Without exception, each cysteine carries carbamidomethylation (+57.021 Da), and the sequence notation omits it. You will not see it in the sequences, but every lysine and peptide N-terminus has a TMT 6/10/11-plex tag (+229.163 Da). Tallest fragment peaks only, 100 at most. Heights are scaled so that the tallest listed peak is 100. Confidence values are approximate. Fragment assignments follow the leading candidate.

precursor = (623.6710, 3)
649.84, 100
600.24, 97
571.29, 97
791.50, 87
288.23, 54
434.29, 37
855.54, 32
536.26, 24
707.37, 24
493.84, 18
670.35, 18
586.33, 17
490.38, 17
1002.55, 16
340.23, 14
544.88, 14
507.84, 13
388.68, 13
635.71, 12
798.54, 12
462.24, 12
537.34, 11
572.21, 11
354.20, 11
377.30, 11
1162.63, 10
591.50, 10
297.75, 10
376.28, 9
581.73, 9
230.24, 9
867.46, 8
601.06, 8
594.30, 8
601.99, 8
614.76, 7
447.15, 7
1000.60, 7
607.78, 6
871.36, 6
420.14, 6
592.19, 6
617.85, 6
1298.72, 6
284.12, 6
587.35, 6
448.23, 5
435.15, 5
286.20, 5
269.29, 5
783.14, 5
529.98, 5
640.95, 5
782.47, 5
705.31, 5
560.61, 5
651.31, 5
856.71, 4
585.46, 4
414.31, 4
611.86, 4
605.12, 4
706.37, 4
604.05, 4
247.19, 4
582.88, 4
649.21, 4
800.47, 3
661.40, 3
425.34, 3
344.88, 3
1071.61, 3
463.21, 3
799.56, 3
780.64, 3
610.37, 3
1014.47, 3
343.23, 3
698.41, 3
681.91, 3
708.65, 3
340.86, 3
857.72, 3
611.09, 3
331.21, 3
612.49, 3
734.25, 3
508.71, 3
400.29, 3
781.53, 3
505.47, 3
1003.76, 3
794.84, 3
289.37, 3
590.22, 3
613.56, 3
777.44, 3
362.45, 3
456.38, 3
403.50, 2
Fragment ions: {"y2 +LR": 288.23, "y5 +PAD": 571.29, "y6 +V": 670.35, "y7 +Q": 798.54, "y8 +G": 855.54, "y9 +F": 1002.55, "y10 +C": 1162.63, "y10^2": 581.73, "b1 +L": 343.23, "b2 +G": 400.29, "b4 +HG": 594.30, "b4^2": 297.75, "b5 +I": 707.37, "b5^2": 354.20, "b6 +C": 867.46, "b6^2": 434.29, "b7 +F": 1014.47, "b7^2": 507.84, "b8 +G": 1071.61, "b8^2": 536.26, "b9^2 +Q": 600.24, "b10 +V": 1298.72, "b10^2": 649.84, "b11^2 +P": 698.41, "b13^2 +AD": 791.50, "b9-18^2": 591.50, "y5+i": 572.21, "y7+i": 799.56, "y8+i": 856.71}
Hits:
- LGHGICFGQVPADLR	almost certain, 99%
Mods: only the fixed ones; Formula: C80[13C]4H134N23[15N]O22S; Precursor error: -1.0 ppm; Matched intensity: 64%; Cleavages seen: 11 of 14; Protein: Serine/threonine-protein kinase EDR1 (PAPYR_1364, A0ABQ8UST4); Location: 247-261; Protein's organism: Paratrimastix pyriformis; Residues the ladder does not order: H3-G4, A12-D13, L14-R15

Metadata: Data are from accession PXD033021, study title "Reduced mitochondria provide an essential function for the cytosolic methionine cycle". Source species: Paratrimastix pyriformis. The sample: material: cells; tmt channels: differential centrifugation subcellular fractions (LOPIT). The protease here was trypsin. Instrument: Orbitrap Fusion; fragmentation: CID. Fragment tolerance: 0.5 m/z.